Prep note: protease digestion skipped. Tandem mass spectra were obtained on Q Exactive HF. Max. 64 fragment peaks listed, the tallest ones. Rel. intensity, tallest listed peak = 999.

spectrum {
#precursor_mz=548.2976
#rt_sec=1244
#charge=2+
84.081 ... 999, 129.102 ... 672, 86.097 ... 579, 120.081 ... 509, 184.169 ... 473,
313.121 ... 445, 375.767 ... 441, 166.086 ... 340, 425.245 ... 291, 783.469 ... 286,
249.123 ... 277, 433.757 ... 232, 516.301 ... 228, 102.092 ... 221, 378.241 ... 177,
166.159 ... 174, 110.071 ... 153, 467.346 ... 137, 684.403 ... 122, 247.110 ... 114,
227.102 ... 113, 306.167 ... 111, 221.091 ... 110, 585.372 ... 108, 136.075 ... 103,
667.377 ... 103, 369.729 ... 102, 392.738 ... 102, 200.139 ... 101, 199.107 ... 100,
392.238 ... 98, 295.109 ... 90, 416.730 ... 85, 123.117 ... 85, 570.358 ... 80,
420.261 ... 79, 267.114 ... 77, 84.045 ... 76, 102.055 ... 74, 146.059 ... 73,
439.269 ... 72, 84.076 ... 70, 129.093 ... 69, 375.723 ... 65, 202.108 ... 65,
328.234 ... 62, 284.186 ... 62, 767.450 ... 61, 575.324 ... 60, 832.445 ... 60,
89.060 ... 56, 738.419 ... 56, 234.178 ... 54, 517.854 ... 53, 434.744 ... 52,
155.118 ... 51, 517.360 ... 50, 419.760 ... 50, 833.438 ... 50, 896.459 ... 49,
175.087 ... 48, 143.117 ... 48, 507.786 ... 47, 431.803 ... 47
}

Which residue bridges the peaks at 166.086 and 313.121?
Observed 147.035, residue mass 147.035, matched to methionine (M) with oxidation.

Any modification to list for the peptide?
Yes. The peptide carries the following: oxidation on M8.

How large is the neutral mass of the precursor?
Mass (neutral) 1094.581 Da, computed as (m/z − 1.00728) × 2.

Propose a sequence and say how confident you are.
KAKELNVM[+15.9949]F (near certain, 99%)

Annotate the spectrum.
| m/z | ion |
|---|---|
| 84.08 | imm K-NH3 |
| 86.10 | imm L/I |
| 120.08 | imm F |
| 313.12 | y2 |
| 166.09 | y1 |
| 783.47 | b7 |
| 249.12 | y2-CH4SO |
| 516.30 | p-CH4SO++ |
| 684.40 | b6 |
| 667.38 | b6-NH3 |
| 200.14 | b2 |
| 392.24 | b7++ |
| 295.11 | y2-H2O |
| 570.36 | b5 |
| 84.05 | imm E-H2O |
| 102.06 | imm E |
| 439.27 | b4-H2O |
| 328.23 | b3 |
| 575.32 | y5-CH4SO |
| 832.45 | y7-CH4SO |
| 833.44 | y7-CH4SO M+1 |
| 896.46 | y7 |

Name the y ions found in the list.
y1, y2 and y7.

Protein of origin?
Ras-related protein Rab-6A (RAB6A, P20340), residues 144 to 152.

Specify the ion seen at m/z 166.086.
m/z 166.086 corresponds to y1, i.e. the last residue (F), charge 1+.

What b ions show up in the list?
b2, b3, b5, b6 and b7.